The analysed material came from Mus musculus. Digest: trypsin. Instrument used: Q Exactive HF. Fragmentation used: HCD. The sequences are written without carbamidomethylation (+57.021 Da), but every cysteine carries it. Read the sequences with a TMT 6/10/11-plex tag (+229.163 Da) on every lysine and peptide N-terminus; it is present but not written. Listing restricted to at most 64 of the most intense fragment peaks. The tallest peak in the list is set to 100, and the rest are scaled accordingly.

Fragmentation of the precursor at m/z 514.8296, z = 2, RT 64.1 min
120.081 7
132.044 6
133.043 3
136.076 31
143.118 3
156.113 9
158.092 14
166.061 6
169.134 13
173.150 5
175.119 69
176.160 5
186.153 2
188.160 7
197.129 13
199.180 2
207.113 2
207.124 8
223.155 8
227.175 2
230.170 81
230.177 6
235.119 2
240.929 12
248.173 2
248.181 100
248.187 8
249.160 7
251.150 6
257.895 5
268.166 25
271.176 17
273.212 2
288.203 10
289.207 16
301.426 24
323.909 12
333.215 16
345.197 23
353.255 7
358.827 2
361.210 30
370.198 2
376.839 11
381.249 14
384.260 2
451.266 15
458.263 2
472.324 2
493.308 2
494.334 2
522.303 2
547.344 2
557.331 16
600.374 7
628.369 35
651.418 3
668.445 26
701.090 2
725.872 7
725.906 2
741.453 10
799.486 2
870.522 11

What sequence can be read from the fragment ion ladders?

The precursor is at m/z 514.8296, its charge is 2+, and its neutral mass is 1027.645 Da.

For the y series, read from the C-terminus and start from water plus a proton (19.018):
y1 175.119: +156.101 = R
y2 288.203: +113.084 = L/I
y4 472.324: +184.121 = perhaps A + L/I (order unknown)
y6 668.445: +196.121 = perhaps P + V (order unknown)
Subtract the last y ion from the whole peptide (MH+): 360.21 = M with the terminal +229.16

b fragments, read from the N-terminus, starting with one proton (1.007):
b1 361.210: +360.203 = M with the terminal +229.16
b2 458.263: +97.053 = P
b3 557.331: +99.068 = V
b4 628.369: +71.038 = A
b5 741.453: +113.084 = L/I
End of the b ladder to MH+ - H2O: 269.19 = perhaps L/I + R (order unknown)

Matched to MPVALLR, 1027.642 Da calc. The masses do not tell L from I, so that choice is not read from the ladders.

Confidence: very high, 98%
Ions assigned: 158.092 = y1-NH3 | 175.119 = y1 | 230.170 = cleaved tag | 268.166 = PVA internal | 271.176 = y2-NH3 | 288.203 = y2 | 333.215 = a1 | 361.210 = b1 | 381.249 = PVAL internal | 384.260 = y3-NH3 | 458.263 = b2 | 472.324 = y4 | 494.334 = PVALL internal | 557.331 = b3 | 600.374 = a4 | 628.369 = b4 | 651.418 = y6-NH3 | 668.445 = y6 | 741.453 = b5